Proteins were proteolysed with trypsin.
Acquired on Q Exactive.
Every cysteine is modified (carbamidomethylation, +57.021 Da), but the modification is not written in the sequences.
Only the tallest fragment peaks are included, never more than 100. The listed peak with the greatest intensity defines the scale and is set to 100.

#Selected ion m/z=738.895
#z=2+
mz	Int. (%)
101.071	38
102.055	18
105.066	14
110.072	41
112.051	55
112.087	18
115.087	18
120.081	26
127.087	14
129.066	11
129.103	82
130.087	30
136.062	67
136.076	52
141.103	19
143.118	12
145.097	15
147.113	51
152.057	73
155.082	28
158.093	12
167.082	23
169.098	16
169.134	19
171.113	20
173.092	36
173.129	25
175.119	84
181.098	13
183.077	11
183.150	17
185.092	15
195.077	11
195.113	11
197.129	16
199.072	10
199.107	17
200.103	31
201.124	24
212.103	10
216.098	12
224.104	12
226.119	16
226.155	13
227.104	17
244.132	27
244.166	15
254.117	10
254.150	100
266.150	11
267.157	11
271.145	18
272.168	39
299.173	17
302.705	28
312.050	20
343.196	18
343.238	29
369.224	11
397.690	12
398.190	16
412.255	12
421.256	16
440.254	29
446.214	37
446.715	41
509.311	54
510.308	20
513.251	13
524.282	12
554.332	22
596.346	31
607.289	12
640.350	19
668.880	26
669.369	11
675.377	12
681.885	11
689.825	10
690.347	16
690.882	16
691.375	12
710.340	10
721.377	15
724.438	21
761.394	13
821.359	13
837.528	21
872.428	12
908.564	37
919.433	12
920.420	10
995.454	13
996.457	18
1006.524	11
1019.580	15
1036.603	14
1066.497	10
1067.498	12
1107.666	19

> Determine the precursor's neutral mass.
1475.775 Da; that is (m/z − 1.00728) times 2.

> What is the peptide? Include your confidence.
ATVAQALKSPS(+79.97)PVK
Assignment confidence: very likely, 85%
Other contenders: ATVAQALKS(+79.97)PSPVK, long shot, 15%
Localization is not certain.

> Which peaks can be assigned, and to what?
147.11 [y1 +K], 343.24 [y3 +PV], 607.29 [y5 +PS(+79.97)], 1006.52 [y9], 173.09 [b2 +AT], 343.20 [b4 +VA], 129.10 [y1-H2O], 130.09 [y1-NH3], 412.26 [y4-H3PO4], 509.31 [y5-H3PO4], 596.35 [y6-H3PO4], 724.44 [y7-H3PO4], 837.53 [y8-H3PO4], 908.56 [y9-H3PO4], 1036.60 [y10-H3PO4], 1107.67 [y11-H3PO4], 554.33 [y11-H3PO4++], 155.08 [b2-H2O], 254.15 [b3-H2O], 524.28 [b6-H2O], 145.10 [a2], 244.17 [a3], 299.17 [internal VAQ], 101.07 [Imm-Q]